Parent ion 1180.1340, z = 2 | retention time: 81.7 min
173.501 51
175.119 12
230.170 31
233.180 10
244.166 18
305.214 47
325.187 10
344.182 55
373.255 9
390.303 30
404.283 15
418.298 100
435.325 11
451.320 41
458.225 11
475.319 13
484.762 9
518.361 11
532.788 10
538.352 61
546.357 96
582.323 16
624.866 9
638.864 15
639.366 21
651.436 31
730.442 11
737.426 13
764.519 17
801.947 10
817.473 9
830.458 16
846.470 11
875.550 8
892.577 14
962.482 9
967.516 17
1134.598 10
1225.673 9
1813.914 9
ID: [TMTpro]-LQPSSTSESMDQLLSK[TMTpro]
Confidence: 0.99
Modifications: a TMTpro tag on the N-terminus and a TMTpro tag on K16; Theoretical neutral mass: 2358.2598 Da; Error: -2.7 ppm; Stretches of unproven order: P3-S4, T6-E8, S9-D11
Fragment assignments: 305.214 -> cleaved tag, 390.303 -> a1, 418.298 -> b1, 451.320 -> y1, 518.361 -> a2, 538.352 -> y2, 546.357 -> b2, 651.436 -> y3, 730.442 -> b4, 764.519 -> y4, 817.473 -> b5, 875.550 -> y5-17, 892.577 -> y5, 962.482 -> y15-18^2, 1134.598 -> b8, 1225.673 -> y8, 1813.914 -> y14

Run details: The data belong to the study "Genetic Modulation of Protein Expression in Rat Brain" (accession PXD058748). Organism: Rattus norvegicus. Sample details: material: whole brain. The sample was digested using trypsin. Acquisition details: instrument Orbitrap Fusion, fragmentation HCD.